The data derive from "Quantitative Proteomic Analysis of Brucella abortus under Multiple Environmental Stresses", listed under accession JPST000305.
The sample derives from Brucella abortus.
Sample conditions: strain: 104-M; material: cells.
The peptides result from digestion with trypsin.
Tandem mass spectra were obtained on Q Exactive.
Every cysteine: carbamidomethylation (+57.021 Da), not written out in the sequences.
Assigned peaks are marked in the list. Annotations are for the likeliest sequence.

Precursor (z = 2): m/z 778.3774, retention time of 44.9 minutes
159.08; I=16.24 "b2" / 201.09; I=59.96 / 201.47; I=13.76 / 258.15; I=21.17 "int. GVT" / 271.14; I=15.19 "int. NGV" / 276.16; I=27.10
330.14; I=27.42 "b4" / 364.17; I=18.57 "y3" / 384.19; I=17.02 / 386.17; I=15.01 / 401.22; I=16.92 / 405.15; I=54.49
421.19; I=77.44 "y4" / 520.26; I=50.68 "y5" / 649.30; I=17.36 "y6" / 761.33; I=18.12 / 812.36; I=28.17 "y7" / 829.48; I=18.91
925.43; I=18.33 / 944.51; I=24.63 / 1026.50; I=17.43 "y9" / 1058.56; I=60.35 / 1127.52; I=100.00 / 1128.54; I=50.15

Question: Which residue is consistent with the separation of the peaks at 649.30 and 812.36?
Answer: It works out to 163.06, which fits tyrosine (Y) (residue mass 163.06).

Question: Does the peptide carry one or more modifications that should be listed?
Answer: None.

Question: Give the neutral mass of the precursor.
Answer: 1554.740 Da. Working: subtract the proton mass 1.00728 from the m/z, then multiply by 2.

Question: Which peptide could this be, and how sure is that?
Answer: SANGVTTLYEVGCGK
Estimated probability: 99%
Other possibilities: none

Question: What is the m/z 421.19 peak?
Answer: That's y4 at m/z 421.19, in other words the last 4 residues (GCGK), charge 1+.

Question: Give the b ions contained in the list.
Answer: b2 and b4.

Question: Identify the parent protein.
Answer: Malonyl CoA-acyl carrier protein transacylase (fabD, Q57ER0), residues 267 to 281.

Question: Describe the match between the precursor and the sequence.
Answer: That is an error of +3.5 ppm, since the calculated m/z is 778.3747.